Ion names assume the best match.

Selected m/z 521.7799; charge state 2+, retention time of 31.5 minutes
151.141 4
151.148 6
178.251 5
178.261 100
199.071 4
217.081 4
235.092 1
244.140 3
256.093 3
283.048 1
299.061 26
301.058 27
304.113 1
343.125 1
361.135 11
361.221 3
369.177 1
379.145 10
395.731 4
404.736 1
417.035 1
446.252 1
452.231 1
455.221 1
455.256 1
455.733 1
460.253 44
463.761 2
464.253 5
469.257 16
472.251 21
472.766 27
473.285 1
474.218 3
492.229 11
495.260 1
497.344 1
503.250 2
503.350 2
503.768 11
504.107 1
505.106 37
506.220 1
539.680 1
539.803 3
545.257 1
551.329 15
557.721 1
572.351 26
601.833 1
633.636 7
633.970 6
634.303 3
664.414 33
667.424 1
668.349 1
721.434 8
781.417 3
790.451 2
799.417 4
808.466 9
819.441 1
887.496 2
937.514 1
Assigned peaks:
235.092 → y2
379.145 → y4
492.229 → y5
799.417 → y8
244.140 → b2
551.329 → b5
664.414 → b6
721.434 → b7
361.221 → b7^2
808.466 → b8
404.736 → b8^2
937.514 → b9
469.257 → b9^2
217.081 → y2-18
304.113 → y3-18
361.135 → y4-18
474.218 → y5-18
790.451 → b8-18
395.731 → b8-18^2
460.253 → b9-18^2
Peptide candidates:
  RSPPLIGSES 0.99
Chemical formula: C44H75N13O16
Precursor error: -0.2 ppm
Share of listed intensity explained: 34%
Cleavages seen: 6 of 9
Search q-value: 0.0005
From protein: Microtubule-associated protein 1B (MAP1B, P46821)
Protein positions: 1399-1408
Precursor neutral mass: 1041.545 Da

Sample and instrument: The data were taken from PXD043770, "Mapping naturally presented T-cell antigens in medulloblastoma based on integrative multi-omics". The sample was obtained from Homo sapiens. The sample: material: brain tumor tissue; clinical group: medulloblastoma; extract: HLA class I immunoprecipitation (W6/32). No enzymatic digestion preceded the measurement of these peptides. Spectra from Orbitrap Fusion Lumos, fragmentation method CID.